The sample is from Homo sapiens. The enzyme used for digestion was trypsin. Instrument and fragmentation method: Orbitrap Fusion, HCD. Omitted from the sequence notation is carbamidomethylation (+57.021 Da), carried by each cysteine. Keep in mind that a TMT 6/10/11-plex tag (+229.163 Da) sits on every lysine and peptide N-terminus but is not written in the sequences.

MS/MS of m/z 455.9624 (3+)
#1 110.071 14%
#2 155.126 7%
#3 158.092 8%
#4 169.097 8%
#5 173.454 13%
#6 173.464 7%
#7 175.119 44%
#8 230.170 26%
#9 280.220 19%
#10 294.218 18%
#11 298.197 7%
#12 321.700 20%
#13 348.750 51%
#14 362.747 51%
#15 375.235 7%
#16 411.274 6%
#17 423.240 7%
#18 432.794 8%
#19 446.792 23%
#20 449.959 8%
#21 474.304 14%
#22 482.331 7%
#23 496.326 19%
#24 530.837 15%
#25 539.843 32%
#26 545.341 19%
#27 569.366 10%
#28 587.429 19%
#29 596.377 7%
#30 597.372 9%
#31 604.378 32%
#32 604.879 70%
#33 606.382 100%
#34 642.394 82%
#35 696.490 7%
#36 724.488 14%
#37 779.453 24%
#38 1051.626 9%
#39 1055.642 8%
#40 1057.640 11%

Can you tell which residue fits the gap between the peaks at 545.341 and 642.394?
Between the peaks lies a gap of 97.053, matching proline (P), for which the residue mass is 97.053.

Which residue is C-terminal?
The residue is arginine (R).

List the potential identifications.
KHPAVSIR (very high, 99%)

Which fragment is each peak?
175.119 -> y1 +R, 375.235 -> y3 +SI, 474.304 -> y4 +V, 545.341 -> y5 +A, 642.394 -> y6 +P, 321.700 -> y6^2, 779.453 -> y7 +H, 587.429 -> b1 +K, 294.218 -> b1^2, 724.488 -> b2 +H, 362.747 -> b2^2, 411.274 -> b3^2 +P, 446.792 -> b4^2 +A, 496.326 -> b5^2 +V, 539.843 -> b6^2 +S, 158.092 -> y1-17, 530.837 -> b6-18^2, 696.490 -> a2, 449.959 -> parent-18^3, 169.097 -> internal-PA, 110.071 -> imm H, 230.170 -> whole tag

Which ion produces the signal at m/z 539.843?
The ion b6^2 gives the peak at m/z 539.843; it corresponds to the first 6 residues (KHPAVS), charge 2+.

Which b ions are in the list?
b1, b2, b3, b4, b5 and b6.